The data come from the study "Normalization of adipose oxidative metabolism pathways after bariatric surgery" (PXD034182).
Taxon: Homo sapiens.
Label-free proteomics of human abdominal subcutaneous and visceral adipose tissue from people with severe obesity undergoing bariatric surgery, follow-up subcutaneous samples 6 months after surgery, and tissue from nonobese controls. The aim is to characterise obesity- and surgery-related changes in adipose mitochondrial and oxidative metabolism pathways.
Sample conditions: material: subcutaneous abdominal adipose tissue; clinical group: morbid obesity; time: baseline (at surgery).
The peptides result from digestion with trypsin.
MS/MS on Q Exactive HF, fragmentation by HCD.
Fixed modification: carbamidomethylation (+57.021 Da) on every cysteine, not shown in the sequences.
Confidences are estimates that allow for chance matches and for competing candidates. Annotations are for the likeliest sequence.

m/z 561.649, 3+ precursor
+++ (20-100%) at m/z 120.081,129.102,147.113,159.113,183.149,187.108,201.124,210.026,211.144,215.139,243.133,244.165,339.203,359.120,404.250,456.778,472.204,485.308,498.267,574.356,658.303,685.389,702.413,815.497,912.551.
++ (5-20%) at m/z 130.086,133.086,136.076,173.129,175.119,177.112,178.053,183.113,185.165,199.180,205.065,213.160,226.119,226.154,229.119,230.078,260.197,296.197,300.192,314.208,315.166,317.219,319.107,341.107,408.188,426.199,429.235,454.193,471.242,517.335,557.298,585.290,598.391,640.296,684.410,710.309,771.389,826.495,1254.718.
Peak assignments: y1-H2O+ = 129.102 | y1-NH3+ = 130.086 | y1+ = 147.113 | y3++ = 159.113 | internal LS-CO = 173.129 | internal LS-H2O = 183.113 | internal IP-CO = 183.149 | internal VL-CO = 185.165 | b2+ = 187.108 | internal LS = 201.124 | internal IP = 211.144 | internal VL = 213.160 | internal LE-CO = 215.139 | internal DI = 229.119 | internal GGD = 230.078 | internal LE = 243.133 | y2+ = 260.197 | b3+ = 300.192 | internal GLSG = 315.166 | y3+ = 317.219 | internal PLQ = 339.203 | internal EGGD = 359.120 | y4+ = 404.250 | b4+ = 429.235 | y9++ = 456.778 | y5+ = 517.335 | y6+ = 574.356 | b7-H2O+ = 640.296 | b7+ = 658.303 | y7-H2O+ = 684.410 | y7-NH3+ = 685.389 | y7+ = 702.413 | b8+ = 771.389 | y8+ = 815.497 | y9+ = 912.551 | y13+ = 1254.718
Plausible peptides:
1) SVLEGGDIPLQGLSGLK | almost certain, 99%
Modified residues: none
Theoretical neutral mass: 1681.9251 Da
Share of listed intensity explained: 67%
Backbone bonds with an ion: 13 of 16
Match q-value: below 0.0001
Order not fixed by the main ion series: S1-V2, G5-D7